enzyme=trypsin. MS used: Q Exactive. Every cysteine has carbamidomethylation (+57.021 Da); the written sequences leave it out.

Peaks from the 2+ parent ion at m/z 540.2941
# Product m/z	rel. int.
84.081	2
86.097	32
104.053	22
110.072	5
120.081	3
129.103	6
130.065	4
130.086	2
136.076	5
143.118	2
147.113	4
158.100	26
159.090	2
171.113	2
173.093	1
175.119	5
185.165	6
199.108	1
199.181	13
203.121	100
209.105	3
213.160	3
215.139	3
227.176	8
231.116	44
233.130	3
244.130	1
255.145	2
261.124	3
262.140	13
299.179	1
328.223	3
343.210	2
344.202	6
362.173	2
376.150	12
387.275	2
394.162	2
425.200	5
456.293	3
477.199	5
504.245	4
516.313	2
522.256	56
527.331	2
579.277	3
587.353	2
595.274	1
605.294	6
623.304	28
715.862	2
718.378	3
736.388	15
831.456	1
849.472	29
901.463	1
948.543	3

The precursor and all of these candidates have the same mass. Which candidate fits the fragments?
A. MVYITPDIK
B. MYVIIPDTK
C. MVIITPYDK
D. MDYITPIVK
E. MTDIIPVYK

Option C: MVIITPYDK.

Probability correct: 0.99
Labelled peaks: 84.081 -> Imm-K-17, 86.097 -> Imm-L/I, 104.053 -> Imm-M, 129.103 -> y1-18, 130.086 -> y1-17, 136.076 -> Imm-Y, 147.113 -> y1, 171.113 -> internal TP-28, 185.165 -> internal VI-28, 199.108 -> internal TP, 199.181 -> internal II-28, 203.121 -> a2, 213.160 -> internal VI, 215.139 -> internal IT, 227.176 -> internal II, 231.116 -> b2, 233.130 -> internal PY-28, 244.130 -> y2-18, 261.124 -> internal PY, 262.140 -> y2, 328.223 -> internal IIT, 344.202 -> b3, 362.173 -> internal TPY, 376.150 -> internal PYD, 425.200 -> y3, 477.199 -> internal TPYD, 504.245 -> y4-18, 522.256 -> y4, 605.294 -> y5-18, 623.304 -> y5, 718.378 -> y6-18, 736.388 -> y6, 831.456 -> y7-18, 849.472 -> y7, 948.543 -> y8